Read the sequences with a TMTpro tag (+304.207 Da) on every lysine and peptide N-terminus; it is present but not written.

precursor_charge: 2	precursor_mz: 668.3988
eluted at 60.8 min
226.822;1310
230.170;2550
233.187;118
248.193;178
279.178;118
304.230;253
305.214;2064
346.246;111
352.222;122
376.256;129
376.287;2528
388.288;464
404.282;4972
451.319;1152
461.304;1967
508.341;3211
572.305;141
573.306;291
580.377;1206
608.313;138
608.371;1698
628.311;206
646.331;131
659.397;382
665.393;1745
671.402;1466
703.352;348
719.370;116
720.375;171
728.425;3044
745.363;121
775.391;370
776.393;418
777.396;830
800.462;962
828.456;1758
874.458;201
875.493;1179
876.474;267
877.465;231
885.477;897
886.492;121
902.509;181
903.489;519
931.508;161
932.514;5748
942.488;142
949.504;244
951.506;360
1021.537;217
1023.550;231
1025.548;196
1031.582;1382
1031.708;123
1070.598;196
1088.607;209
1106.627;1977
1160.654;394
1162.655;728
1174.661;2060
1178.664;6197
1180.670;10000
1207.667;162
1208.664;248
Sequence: VGFGYGK, 0.99
Mods: only the fixed ones
Formula: C51[13C]14H100N10[15N]4O15
Precursor error: -1.0 ppm
Cleavages seen: 6 of 6
Order not shown by the fragments: none
Explained peaks: 451.319 y1, 508.341 y2, 671.402 y3, 728.425 y4, 875.493 y5, 932.514 y6, 404.282 b1, 461.304 b2, 608.371 b3, 665.393 b4, 828.456 b5, 885.477 b6, 376.287 a1, 580.377 a3, 800.462 a5, 659.397 precursor-H2O(2+), 305.214 intact tag

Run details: The proteins underwent trypsin digestion. Instrument used: Orbitrap Fusion Lumos.